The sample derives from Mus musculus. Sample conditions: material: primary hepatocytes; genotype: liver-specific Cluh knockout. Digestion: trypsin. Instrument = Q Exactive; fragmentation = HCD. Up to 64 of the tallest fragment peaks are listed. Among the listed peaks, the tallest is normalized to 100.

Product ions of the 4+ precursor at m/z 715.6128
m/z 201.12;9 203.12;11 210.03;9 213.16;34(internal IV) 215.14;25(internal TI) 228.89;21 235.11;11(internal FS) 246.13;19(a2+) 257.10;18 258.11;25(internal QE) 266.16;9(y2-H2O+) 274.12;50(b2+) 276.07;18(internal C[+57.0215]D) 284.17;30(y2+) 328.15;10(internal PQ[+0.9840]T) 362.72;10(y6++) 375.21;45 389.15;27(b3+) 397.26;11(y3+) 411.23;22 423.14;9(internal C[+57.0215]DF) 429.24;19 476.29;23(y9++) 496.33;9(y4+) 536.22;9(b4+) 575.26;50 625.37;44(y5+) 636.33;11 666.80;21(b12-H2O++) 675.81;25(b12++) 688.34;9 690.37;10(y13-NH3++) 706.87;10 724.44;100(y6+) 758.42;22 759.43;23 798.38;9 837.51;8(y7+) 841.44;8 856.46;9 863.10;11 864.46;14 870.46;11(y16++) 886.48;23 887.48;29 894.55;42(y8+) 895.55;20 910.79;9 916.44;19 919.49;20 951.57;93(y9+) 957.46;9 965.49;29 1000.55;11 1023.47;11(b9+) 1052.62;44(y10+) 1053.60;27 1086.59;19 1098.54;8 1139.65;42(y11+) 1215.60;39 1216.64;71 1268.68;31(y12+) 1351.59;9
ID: IC[+57.0215]DFSNASKPQ[+0.9840]TIQESTGGIVEVLHK
Estimated probability: 70%
Other possibilities: IC[+57.0215]DFSN[+0.9840]ASKPQTIQESTGGIVEVLHK (confidence 15%); IC[+57.0215]DFSNASKPQTIQ[+0.9840]ESTGGIVEVLHK (confidence 5%)
Positional isomers that this scan does not fully resolve.
Protein match: Peroxisomal multifunctional enzyme type 2 (Hsd17b4, P51660) | Location: 276-301 | Measured neutral mass: 2858.422 Da